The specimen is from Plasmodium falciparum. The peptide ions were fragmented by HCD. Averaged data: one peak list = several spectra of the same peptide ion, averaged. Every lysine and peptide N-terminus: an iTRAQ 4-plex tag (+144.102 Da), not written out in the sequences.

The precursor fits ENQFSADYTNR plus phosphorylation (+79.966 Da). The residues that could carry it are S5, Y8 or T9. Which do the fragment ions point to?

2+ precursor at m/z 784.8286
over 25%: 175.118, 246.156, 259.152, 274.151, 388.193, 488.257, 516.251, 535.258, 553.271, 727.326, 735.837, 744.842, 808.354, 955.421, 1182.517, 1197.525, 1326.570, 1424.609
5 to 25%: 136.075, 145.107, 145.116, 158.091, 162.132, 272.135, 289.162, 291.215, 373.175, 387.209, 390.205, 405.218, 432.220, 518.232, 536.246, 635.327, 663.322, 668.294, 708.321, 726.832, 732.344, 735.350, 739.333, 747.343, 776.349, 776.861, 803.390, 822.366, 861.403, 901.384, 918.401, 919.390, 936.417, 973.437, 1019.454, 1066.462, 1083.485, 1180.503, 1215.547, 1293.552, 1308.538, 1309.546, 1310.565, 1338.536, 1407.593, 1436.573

On the basis of y4+ at 553.271, y5+ at 668.294 and y6+ at 739.333, the site that fits is S5, not Y8. The modification must be on S5, not on T9, to fit y4+ at 553.271, y5+ at 668.294 and y6+ at 739.333. The peptide is ENQFS[Phospho]ADYTNR; the site is S5.

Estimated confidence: almost certain
What each peak is: 136.075 is Imm-Y, 145.107 is cleaved tag, 158.091 is y1-NH3+, 175.118 is y1+, 246.156 is a1+, 272.135 is y2-NH3+, 274.151 is b1+, 289.162 is y2+, 388.193 is b2+, 390.205 is y3+, 488.257 is a3+, 516.251 is b3+, 535.258 is y4-H2O+, 536.246 is y4-NH3+, 553.271 is y4+, 635.327 is a4+, 663.322 is b4+, 668.294 is y5+, 732.344 is b5-H3PO4+, 735.837 is prec-H3PO4++, 739.333 is y6+, 808.354 is y7-H3PO4+, 918.401 is b7-H3PO4+, 919.390 is b7-H3PO4+ M+1, 955.421 is y8-H3PO4+, 1083.485 is y9-H3PO4+, 1182.517 is b9-H3PO4+, 1197.525 is y10-H3PO4+